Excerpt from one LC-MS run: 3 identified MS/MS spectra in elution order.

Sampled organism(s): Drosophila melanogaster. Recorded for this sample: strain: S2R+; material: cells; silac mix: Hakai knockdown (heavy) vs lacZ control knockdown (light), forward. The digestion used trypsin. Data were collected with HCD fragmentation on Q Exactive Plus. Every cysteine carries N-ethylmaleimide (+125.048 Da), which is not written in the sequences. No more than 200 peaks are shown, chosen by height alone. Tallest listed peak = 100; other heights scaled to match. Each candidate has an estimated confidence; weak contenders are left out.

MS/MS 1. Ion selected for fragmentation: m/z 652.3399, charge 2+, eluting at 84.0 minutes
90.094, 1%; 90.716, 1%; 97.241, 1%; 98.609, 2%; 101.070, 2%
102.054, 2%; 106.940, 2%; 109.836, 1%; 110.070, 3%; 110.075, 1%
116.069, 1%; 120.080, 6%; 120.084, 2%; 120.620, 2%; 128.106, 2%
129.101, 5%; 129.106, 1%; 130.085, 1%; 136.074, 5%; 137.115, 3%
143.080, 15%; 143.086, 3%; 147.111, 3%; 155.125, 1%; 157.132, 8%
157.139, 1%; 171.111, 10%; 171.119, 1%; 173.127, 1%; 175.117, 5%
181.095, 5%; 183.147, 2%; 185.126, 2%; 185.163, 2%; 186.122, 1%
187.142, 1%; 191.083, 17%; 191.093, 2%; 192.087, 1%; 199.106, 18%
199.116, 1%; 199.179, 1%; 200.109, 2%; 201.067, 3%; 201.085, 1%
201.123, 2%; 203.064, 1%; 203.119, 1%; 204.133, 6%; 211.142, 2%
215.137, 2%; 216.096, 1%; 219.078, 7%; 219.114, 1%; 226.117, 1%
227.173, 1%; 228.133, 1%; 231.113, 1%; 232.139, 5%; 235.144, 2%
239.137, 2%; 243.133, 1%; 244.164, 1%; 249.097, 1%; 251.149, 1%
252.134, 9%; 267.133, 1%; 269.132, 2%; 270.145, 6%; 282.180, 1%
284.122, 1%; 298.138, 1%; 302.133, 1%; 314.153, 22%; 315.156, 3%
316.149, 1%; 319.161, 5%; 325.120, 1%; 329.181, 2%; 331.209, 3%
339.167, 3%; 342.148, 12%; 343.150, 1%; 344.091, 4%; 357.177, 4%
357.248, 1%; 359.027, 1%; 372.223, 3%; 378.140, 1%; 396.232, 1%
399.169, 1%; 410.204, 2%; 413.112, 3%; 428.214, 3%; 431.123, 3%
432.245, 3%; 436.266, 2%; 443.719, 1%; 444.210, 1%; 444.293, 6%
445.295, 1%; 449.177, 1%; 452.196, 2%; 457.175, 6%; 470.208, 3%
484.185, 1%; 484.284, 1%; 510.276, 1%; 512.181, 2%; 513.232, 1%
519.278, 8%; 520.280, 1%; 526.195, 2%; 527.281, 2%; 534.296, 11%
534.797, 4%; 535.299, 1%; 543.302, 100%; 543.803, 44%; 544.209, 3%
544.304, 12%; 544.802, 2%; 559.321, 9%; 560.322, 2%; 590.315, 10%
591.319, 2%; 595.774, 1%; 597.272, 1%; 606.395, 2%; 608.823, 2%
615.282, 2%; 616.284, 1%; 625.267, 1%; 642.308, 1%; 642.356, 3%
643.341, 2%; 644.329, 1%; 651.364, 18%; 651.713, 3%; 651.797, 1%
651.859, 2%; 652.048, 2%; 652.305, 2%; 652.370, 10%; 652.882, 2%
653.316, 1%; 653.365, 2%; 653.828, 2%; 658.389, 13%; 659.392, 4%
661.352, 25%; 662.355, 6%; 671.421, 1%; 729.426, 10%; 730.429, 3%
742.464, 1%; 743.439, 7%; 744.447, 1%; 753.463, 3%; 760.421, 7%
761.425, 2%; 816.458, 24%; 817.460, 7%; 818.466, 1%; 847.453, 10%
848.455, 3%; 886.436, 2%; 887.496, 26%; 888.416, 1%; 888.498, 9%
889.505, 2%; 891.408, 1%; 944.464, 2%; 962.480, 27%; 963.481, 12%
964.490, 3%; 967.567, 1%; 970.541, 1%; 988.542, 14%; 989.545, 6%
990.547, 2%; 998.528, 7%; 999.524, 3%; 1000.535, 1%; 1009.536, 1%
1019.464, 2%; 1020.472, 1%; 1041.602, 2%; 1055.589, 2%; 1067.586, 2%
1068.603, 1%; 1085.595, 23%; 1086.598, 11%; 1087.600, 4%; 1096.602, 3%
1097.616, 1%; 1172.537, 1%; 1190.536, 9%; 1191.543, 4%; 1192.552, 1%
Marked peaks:
* 171.111 = internal AV
* 175.117 = y1
* 181.095 = internal PT-18
* 191.083 = a2
* 192.087 = a2 iso1
* 199.106 = internal PT
* 200.109 = internal PT iso1
* 201.067 = b2-18
* 219.078 = b2
* 232.139 = y2
* 252.134 = internal PTA-18
* 270.145 = internal PTA
* 329.181 = internal ASAV
* 331.209 = y3
* 357.177 = internal PTAS
* 399.169 = b4-18
* 428.214 = internal PTASA
* 444.293 = y4
* 445.295 = y4 iso1
* 470.208 = b5-18
* 527.281 = internal PTASAV
* 534.296 = y11-18(2+)
* 534.797 = y11-18(2+) iso1
* 535.299 = y11-18(2+) iso2
* 543.302 = y11(2+)
* 543.803 = y11(2+) iso1
* 544.304 = y11(2+) iso2
* 544.802 = y11(2+) iso3
* 559.321 = y5
* 560.322 = y5 iso1
* 608.823 = y12(2+)
* 658.389 = y6
* 659.392 = y6 iso1
* 729.426 = y7
* 730.429 = y7 iso1
* 816.458 = y8
* 817.460 = y8 iso1
* 818.466 = y8 iso2
* 887.496 = y9
* 888.498 = y9 iso1
* 889.505 = y9 iso2
* 970.541 = y10-18
* 988.542 = y10
* 989.545 = y10 iso1
* 990.547 = y10 iso2
* 1067.586 = y11-18
* 1085.595 = y11
* 1086.598 = y11 iso1
* 1087.600 = y11 iso2
Top hit: SMPTASAVDLVGR (secure)
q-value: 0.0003 | Source protein: Phosphoglucomutase 1 (Pgm1, Q9VUY9) | Position in protein: 334-346 | Precursor neutral mass: 1302.665 Da
Probably co-isolated: LCDSVAASLDGK/2 at m/z 652.32, with y1 147.111, y2 204.133, y3 319.161, b2 342.148, y4 432.245, b3 457.175, y5 519.278, b4 544.209, y6 590.315, y7 661.352, y8 760.421, y9 847.453, y10 962.480, y11 1190.536

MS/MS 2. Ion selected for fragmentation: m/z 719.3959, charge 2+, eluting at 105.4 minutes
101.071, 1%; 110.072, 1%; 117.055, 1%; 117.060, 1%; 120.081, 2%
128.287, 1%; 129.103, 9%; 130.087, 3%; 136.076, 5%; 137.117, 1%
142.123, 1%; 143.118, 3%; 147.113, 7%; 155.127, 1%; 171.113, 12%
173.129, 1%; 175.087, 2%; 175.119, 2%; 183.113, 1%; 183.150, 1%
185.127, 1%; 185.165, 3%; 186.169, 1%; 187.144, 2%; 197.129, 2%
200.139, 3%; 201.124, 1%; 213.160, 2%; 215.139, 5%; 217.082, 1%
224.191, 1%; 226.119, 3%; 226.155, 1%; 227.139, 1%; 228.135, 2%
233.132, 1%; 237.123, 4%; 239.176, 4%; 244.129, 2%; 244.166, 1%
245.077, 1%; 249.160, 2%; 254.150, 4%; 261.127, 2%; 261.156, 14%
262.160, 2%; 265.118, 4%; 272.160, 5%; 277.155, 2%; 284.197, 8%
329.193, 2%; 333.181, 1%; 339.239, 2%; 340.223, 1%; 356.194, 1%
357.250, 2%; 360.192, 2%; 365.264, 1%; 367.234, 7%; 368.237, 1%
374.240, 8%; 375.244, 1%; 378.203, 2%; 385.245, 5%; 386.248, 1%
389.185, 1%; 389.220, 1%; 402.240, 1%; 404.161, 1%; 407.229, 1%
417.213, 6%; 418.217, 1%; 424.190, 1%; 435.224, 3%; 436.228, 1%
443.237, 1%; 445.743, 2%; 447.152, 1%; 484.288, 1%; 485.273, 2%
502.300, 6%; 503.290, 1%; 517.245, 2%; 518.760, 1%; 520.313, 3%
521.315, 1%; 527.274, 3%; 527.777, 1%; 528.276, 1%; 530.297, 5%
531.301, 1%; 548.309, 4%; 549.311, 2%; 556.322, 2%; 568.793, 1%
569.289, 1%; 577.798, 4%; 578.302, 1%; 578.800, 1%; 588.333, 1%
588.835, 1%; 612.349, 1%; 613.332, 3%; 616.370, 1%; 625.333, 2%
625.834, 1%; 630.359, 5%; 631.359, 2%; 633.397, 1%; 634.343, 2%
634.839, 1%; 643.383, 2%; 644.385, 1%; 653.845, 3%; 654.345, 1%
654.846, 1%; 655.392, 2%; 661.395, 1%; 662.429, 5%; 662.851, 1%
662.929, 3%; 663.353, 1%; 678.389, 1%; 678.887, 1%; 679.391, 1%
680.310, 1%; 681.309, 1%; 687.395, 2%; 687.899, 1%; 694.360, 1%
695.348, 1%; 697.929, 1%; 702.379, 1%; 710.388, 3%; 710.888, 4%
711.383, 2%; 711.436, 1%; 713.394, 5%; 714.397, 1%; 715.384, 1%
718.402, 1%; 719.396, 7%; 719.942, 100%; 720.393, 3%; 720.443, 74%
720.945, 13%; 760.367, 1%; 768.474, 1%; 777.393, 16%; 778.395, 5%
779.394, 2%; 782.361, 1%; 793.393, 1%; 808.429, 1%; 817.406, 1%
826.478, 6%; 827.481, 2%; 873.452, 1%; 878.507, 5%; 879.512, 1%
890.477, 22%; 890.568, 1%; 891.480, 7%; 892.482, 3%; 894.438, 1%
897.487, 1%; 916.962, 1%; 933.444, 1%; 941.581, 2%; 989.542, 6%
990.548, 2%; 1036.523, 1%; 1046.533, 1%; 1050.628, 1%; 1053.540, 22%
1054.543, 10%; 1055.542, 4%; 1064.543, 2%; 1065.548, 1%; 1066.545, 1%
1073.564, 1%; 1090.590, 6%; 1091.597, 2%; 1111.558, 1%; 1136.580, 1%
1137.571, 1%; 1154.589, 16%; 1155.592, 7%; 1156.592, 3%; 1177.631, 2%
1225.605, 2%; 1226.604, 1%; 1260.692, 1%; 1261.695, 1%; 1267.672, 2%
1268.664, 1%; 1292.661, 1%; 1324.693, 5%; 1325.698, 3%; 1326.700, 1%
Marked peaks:
* 101.071 = Q immonium
* 129.103 = y1-18
* 130.087 = y1-17
* 136.076 = Y immonium
* 143.118 = a2
* 147.113 = y1
* 171.113 = b2
* 187.144 = internal LT-28
* 197.129 = internal LT-18
* 200.139 = internal LN-28
* 215.139 = internal LT
* 228.135 = internal LN
* 233.132 = internal LM(ox)-28
* 237.123 = internal TY-28
* 244.129 = y2-17
* 249.160 = internal YL-28
* 254.150 = internal GLT-18
* 261.127 = internal LM(ox)
* 261.156 = y2
* 262.160 = y2 iso1
* 265.118 = internal TY
* 272.160 = internal GLT
* 277.155 = internal YL
* 284.197 = b3
* 356.194 = internal QLN
* 357.250 = a4
* 360.192 = internal LTY-18
* 367.234 = b4-18
* 368.237 = b4-18 iso1
* 374.240 = y3
* 375.244 = y3 iso1
* 378.203 = internal LTY
* 385.245 = b4
* 386.248 = b4 iso1
* 389.185 = internal LM(ox)Q
* 404.161 = internal M(ox)QQ
* 424.190 = internal YLM(ox)
* 435.224 = internal GLTY
* 436.228 = internal GLTY iso1
* 445.743 = y7(2+)
* 484.288 = y4-18
* 485.273 = y4-17
* 502.300 = y4
* 517.245 = internal LM(ox)QQ
* 518.760 = y8-17(2+)
* 520.313 = a5
* 521.315 = a5 iso1
* 527.274 = y8(2+)
* 527.777 = y8(2+) iso1
* 528.276 = y8(2+) iso2
* 530.297 = b5-18
* 531.301 = b5-18 iso1
* 548.309 = b5
* 549.311 = b5 iso1
* 568.793 = y9-18(2+)
* 569.289 = y9-17(2+)
* 577.798 = y9(2+)
* 578.302 = y9(2+) iso1
* 578.800 = y9(2+) iso2
* 613.332 = y5-17
* 625.333 = y10-18(2+)
* 625.834 = y10-18(2+) iso1
* 630.359 = y5
* 631.359 = y5 iso1
* 633.397 = a6
* 634.343 = y10(2+)
* 634.839 = y10(2+) iso1
* 643.383 = b6-18
* 644.385 = b6-18 iso1
* 653.845 = y11-18(2+)
* 654.345 = y11-18(2+) iso1
* 654.846 = y11-18(2+) iso2
* 661.395 = b6
* 662.851 = y11(2+)
* 663.353 = y11(2+) iso1
* 687.395 = p-64(2+)
* 687.899 = p-64(2+) iso1
* 710.388 = p-18(2+)
* 710.888 = p-18(2+) iso1
* 711.383 = p-18(2+) iso2
* 713.394 = y6-64
* 714.397 = y6-64 iso1
* 719.396 = p(2+)
* 760.367 = y6-17
* 777.393 = y6
* 778.395 = y6 iso1
* 779.394 = y6 iso2
* 808.429 = b7
* 826.478 = y7-64
* 827.481 = y7-64 iso1
* 873.452 = y7-17
* 890.477 = y7
* 891.480 = y7 iso1
* 892.482 = y7 iso2
* 989.542 = y8-64
* 990.548 = y8-64 iso1
* 1036.523 = y8-17
* 1046.533 = b9-18
* 1053.540 = y8
* 1054.543 = y8 iso1
* 1055.542 = y8 iso2
* 1064.543 = b9
* 1065.548 = b9 iso1
* 1066.545 = b9 iso2
* 1090.590 = y9-64
* 1091.597 = y9-64 iso1
* 1136.580 = y9-18
* 1137.571 = y9-17
* 1154.589 = y9
* 1155.592 = y9 iso1
* 1156.592 = y9 iso2
* 1177.631 = b10
* 1260.692 = y11-64
* 1261.695 = y11-64 iso1
* 1267.672 = y10
* 1268.664 = y10 iso1
* 1324.693 = y11
* 1325.698 = y11 iso1
* 1326.700 = y11 iso2
Top hit: IGLTYLM(ox)QQLNK (secure)
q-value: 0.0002 | Source protein: Nuclear autoantigenic sperm protein homolog (Nasp, Q9I7K6) | Position in protein: 332-343 | Precursor neutral mass: 1436.777 Da

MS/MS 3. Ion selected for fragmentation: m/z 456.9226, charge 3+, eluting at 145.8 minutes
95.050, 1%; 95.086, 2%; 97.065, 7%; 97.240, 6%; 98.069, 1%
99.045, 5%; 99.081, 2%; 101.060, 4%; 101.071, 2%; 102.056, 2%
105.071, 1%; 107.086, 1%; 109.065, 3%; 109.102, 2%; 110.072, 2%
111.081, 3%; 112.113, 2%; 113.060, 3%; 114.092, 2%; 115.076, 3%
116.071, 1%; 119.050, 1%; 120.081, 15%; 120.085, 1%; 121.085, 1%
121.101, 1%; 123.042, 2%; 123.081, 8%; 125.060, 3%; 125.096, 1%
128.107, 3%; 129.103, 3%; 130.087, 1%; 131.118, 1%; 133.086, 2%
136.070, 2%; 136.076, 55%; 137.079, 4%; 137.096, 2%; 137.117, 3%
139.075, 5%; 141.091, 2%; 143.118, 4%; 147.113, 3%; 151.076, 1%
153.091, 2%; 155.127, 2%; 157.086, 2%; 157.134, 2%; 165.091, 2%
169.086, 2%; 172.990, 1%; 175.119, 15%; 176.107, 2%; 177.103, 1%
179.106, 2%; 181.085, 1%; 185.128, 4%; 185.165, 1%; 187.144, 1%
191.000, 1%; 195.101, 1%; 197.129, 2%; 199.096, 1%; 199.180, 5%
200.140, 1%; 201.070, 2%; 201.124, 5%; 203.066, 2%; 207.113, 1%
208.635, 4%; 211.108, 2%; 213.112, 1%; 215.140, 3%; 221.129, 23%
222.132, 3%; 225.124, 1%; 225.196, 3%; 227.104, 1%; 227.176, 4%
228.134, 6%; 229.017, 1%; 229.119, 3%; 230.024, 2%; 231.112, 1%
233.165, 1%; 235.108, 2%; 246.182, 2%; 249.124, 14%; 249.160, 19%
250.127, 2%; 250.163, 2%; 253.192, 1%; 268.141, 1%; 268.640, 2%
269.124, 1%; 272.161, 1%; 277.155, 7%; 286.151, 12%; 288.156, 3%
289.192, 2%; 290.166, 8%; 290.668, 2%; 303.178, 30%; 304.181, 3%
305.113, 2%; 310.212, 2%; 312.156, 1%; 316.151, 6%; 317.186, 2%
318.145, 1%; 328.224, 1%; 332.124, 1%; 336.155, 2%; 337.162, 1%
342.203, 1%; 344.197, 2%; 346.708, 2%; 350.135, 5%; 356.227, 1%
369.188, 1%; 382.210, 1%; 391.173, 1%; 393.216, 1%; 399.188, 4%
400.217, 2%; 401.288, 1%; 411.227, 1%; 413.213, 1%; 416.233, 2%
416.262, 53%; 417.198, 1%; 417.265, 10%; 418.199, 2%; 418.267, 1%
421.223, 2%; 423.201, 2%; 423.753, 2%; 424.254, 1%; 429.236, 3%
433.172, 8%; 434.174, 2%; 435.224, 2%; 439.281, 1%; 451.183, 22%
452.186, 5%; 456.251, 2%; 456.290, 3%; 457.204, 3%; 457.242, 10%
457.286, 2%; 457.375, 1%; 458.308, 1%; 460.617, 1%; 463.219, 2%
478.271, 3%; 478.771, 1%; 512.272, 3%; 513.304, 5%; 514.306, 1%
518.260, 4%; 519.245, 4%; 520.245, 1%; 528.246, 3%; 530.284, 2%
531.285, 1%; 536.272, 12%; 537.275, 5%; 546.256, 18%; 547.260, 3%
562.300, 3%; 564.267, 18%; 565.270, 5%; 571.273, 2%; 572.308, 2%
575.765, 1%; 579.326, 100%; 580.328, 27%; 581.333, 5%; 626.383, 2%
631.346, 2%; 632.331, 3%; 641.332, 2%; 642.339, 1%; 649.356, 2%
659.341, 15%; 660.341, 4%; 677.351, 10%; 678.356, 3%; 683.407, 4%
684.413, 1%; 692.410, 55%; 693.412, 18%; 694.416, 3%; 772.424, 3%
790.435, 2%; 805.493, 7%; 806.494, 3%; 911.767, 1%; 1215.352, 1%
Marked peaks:
* 101.071 = Q immonium
* 120.081 = F immonium
* 121.085 = F immonium iso1
* 136.076 = Y immonium
* 137.079 = Y immonium iso1
* 175.119 = y1
* 199.180 = internal IL-28
* 201.124 = internal DI-28
* 203.066 = internal SD
* 207.113 = internal FS-28
* 208.635 = y3(2+)
* 221.129 = a2
* 222.132 = a2 iso1
* 227.176 = internal IL
* 229.119 = internal DI
* 231.112 = b2-18
* 235.108 = internal FS
* 249.124 = b2
* 249.160 = internal LY-28
* 250.127 = b2 iso1
* 250.163 = internal LY-28 iso1
* 277.155 = internal LY
* 286.151 = y2-17
* 290.166 = y4(2+)
* 290.668 = y4(2+) iso1
* 303.178 = y2
* 304.181 = y2 iso1
* 316.151 = internal SDI
* 318.145 = b3-18
* 332.124 = internal FSD-18
* 336.155 = b3
* 342.203 = internal DIL
* 346.708 = y5(2+)
* 350.135 = internal FSD
* 416.262 = y3
* 417.265 = y3 iso1
* 418.267 = y3 iso2
* 429.236 = internal SDIL
* 433.172 = b4-18
* 434.174 = b4-18 iso1
* 451.183 = b4
* 452.186 = b4 iso1
* 463.219 = internal FSDI
* 536.272 = a5
* 537.275 = a5 iso1
* 546.256 = b5-18
* 547.260 = b5-18 iso1
* 562.300 = y4-17
* 564.267 = b5
* 565.270 = b5 iso1
* 579.326 = y4
* 580.328 = y4 iso1
* 581.333 = y4 iso2
* 649.356 = a6
* 659.341 = b6-18
* 660.341 = b6-18 iso1
* 677.351 = b6
* 678.356 = b6 iso1
* 692.410 = y5
* 693.412 = y5 iso1
* 694.416 = y5 iso2
* 772.424 = b7-18
* 790.435 = b7
* 805.493 = y6
* 806.494 = y6 iso1
Top hit: TFSDILLYIQR (secure)
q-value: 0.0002 | Source protein: Eukaryotic translation initiation factor 3 subunit L (eIF3l, Q9VTU4) | Position in protein: 306-316 | Precursor neutral mass: 1367.746 Da